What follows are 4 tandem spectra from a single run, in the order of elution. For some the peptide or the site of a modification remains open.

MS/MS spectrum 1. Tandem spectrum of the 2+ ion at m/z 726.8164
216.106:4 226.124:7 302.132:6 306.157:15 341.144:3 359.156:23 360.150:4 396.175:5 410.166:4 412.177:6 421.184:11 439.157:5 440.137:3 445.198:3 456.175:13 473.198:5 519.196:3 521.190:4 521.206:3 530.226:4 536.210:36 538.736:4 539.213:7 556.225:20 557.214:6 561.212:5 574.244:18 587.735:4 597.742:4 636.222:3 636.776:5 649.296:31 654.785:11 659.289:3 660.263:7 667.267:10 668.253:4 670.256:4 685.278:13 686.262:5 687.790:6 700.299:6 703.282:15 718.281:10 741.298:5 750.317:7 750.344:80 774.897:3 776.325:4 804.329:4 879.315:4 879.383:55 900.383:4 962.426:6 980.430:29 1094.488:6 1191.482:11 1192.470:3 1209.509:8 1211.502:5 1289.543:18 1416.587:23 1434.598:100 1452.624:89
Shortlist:
1. GSVDNTETIDDMR, 99%
Modified residues: none
Taxon: Akkermansia muciniphila
Precursor neutral mass: 1451.618 Da
Residues the ladder does not order: G1-S2, M12-R13
Assignments:
216.106 4 n/a
226.124 7 n/a
302.132 6 internal-SVD
306.157 15 y2+
341.144 3 b4-H2O+
359.156 23 b4+
360.150 4 n/a
396.175 5 n/a
410.166 4 n/a
412.177 6 n/a
421.184 11 y3+
439.157 5 n/a
440.137 3 n/a
445.198 3 n/a
456.175 13 b5-NH3+
473.198 5 b5+
519.196 3 n/a
521.190 4 n/a
521.206 3 n/a
530.226 4 n/a
536.210 36 y4+
538.736 4 y9-H2O++
539.213 7 n/a
556.225 20 b6-H2O+
557.214 6 b6-NH3+
561.212 5 n/a
574.244 18 b6+
587.735 4 n/a
597.742 4 n/a
636.222 3 n/a
636.776 5 n/a
649.296 31 y5+
654.785 11 y11++
659.289 3 n/a
660.263 7 n/a
667.267 10 n/a
668.253 4 n/a
670.256 4 n/a
685.278 13 b7-H2O+
686.262 5 b7-NH3+
687.790 6 n/a
700.299 6 n/a
703.282 15 b7+
718.281 10 n/a
741.298 5 n/a
750.317 7 n/a
750.344 80 y6+
774.897 3 n/a
776.325 4 n/a
804.329 4 b8+
879.315 4 n/a
879.383 55 y7+
900.383 4 b9-NH3+
962.426 6 y8-H2O+
980.430 29 y8+
1094.488 6 y9+
1191.482 11 y10-H2O+
1192.470 3 y10-NH3+
1209.509 8 y10+
1211.502 5 n/a
1289.543 18 n/a
1416.587 23 n/a
1434.598 100 n/a
1452.624 89 prec+

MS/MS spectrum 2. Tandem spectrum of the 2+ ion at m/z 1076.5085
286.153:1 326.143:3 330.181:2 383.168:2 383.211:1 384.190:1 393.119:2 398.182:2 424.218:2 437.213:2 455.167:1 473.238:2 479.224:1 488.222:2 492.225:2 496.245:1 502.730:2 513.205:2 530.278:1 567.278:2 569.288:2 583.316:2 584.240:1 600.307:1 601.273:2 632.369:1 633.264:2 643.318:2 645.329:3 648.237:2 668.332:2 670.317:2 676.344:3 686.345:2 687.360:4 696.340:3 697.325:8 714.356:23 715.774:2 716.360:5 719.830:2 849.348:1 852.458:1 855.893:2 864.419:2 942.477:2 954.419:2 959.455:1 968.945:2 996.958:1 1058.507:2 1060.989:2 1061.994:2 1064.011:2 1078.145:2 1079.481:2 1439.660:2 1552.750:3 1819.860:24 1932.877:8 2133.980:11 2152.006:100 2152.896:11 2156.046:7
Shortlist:
1. FANPNGLPADQYSTAIDMAR, 90%
Modified residues: none
Taxon: Akkermansia muciniphila
Precursor neutral mass: 2151.002 Da
Residues the ladder does not order: F1-N3, P4-G6, P8-Y12, S13-T14, A15-I16, D17-R20
Assignments:
286.153 1 n/a
326.143 3 internal-NPN
330.181 2 n/a
383.168 2 internal-NPNG
383.211 1 n/a
384.190 1 n/a
393.119 2 n/a
398.182 2 n/a
424.218 2 n/a
437.213 2 n/a
455.167 1 n/a
473.238 2 n/a
479.224 1 n/a
488.222 2 n/a
492.225 2 y4+
496.245 1 n/a
502.730 2 n/a
513.205 2 n/a
530.278 1 n/a
567.278 2 n/a
569.288 2 n/a
583.316 2 n/a
584.240 1 b6-NH3+
600.307 1 n/a
601.273 2 b6+
632.369 1 n/a
633.264 2 n/a
643.318 2 n/a
645.329 3 n/a
648.237 2 n/a
668.332 2 n/a
670.317 2 n/a
676.344 3 y6+
686.345 2 n/a
687.360 4 n/a
696.340 3 b7-H2O+
697.325 8 b7-NH3+
714.356 23 b7+
715.774 2 n/a
716.360 5 n/a
719.830 2 y13++
849.348 1 n/a
852.458 1 n/a
855.893 2 n/a
864.419 2 y8+
942.477 2 n/a
954.419 2 n/a
959.455 1 n/a
968.945 2 n/a
996.958 1 n/a
1058.507 2 n/a
1060.989 2 n/a
1061.994 2 n/a
1064.011 2 n/a
1078.145 2 n/a
1079.481 2 n/a
1439.660 2 n/a
1552.750 3 n/a
1819.860 24 y17+
1932.877 8 n/a
2133.980 11 n/a
2152.006 100 prec+
2152.896 11 n/a
2156.046 7 n/a

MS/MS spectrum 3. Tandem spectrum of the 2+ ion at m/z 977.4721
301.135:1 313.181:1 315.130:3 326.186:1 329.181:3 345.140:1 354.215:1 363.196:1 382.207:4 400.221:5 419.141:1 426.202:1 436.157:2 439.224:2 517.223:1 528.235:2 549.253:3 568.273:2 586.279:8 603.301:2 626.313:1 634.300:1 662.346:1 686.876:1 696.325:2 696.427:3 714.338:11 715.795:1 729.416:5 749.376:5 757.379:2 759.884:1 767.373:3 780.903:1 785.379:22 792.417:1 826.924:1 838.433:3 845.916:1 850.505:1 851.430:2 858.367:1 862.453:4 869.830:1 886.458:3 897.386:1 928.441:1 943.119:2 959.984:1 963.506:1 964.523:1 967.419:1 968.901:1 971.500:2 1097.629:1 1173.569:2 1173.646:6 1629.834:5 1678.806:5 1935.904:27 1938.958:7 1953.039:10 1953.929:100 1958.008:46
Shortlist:
1. QFC(cam)PDKGEELIALYDR, 60%
Precursor neutral mass: 1952.930 Da
Assignments:
301.135 1 n/a
313.181 1 n/a
315.130 3 n/a
326.186 1 n/a
329.181 3 n/a
345.140 1 n/a
354.215 1 n/a
363.196 1 n/a
382.207 4 n/a
400.221 5 n/a
419.141 1 b3-NH3+
426.202 1 n/a
436.157 2 b3+
439.224 2 n/a
517.223 1 n/a
528.235 2 n/a
549.253 3 n/a
568.273 2 n/a
586.279 8 n/a
603.301 2 n/a
626.313 1 n/a
634.300 1 n/a
662.346 1 n/a
686.876 1 n/a
696.325 2 n/a
696.427 3 n/a
714.338 11 n/a
715.795 1 n/a
729.416 5 n/a
749.376 5 n/a
757.379 2 n/a
759.884 1 y13++
767.373 3 n/a
780.903 1 n/a
785.379 22 n/a
792.417 1 n/a
826.924 1 n/a
838.433 3 n/a
845.916 1 n/a
850.505 1 n/a
851.430 2 n/a
858.367 1 n/a
862.453 4 n/a
869.830 1 n/a
886.458 3 n/a
897.386 1 n/a
928.441 1 n/a
943.119 2 n/a
959.984 1 n/a
963.506 1 n/a
964.523 1 n/a
967.419 1 n/a
968.901 1 n/a
971.500 2 n/a
1097.629 1 n/a
1173.569 2 n/a
1173.646 6 n/a
1629.834 5 n/a
1678.806 5 y14+
1935.904 27 n/a
1938.958 7 n/a
1953.039 10 n/a
1953.929 100 prec+
1958.008 46 n/a

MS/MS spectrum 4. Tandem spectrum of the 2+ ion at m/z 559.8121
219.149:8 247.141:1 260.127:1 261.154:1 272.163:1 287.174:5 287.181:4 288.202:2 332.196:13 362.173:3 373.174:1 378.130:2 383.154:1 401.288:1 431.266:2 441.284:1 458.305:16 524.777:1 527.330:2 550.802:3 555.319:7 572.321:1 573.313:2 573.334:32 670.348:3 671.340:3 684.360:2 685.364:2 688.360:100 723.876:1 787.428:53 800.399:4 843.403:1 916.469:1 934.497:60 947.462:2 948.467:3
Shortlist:
1. AIFLGAEELR, 90%
Modified residues: none
Taxon: Akkermansia muciniphila
Precursor neutral mass: 1117.610 Da
Residues the ladder does not order: A1-I2, L4-A6, L9-R10
Assignments:
219.149 8 n/a
247.141 1 n/a
260.127 1 n/a
261.154 1 n/a
272.163 1 n/a
287.174 5 n/a
287.181 4 n/a
288.202 2 y2+
332.196 13 b3+
362.173 3 n/a
373.174 1 n/a
378.130 2 n/a
383.154 1 n/a
401.288 1 n/a
431.266 2 internal-IFLG
441.284 1 n/a
458.305 16 n/a
524.777 1 n/a
527.330 2 n/a
550.802 3 prec-H2O++
555.319 7 n/a
572.321 1 n/a
573.313 2 n/a
573.334 32 b6+
670.348 3 n/a
671.340 3 n/a
684.360 2 n/a
685.364 2 n/a
688.360 100 n/a
723.876 1 n/a
787.428 53 y7+
800.399 4 n/a
843.403 1 n/a
916.469 1 n/a
934.497 60 y8+
947.462 2 n/a
948.467 3 n/a

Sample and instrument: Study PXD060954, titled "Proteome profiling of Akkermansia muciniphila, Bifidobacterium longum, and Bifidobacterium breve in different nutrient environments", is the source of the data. The material is from Akkermansia muciniphila ATCC BAA-835. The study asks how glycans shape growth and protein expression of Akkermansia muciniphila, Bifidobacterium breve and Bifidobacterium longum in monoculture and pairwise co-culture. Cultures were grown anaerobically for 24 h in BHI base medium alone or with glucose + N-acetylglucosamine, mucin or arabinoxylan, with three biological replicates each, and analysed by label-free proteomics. Sample details: strain: ATCC BAA-835; treatment: monoculture; medium: BHI base medium; material: cell pellet; time: 24 h. Peptides were produced with trypsin as the protease. The mass spectrometer used for acquisition was timsTOF Pro.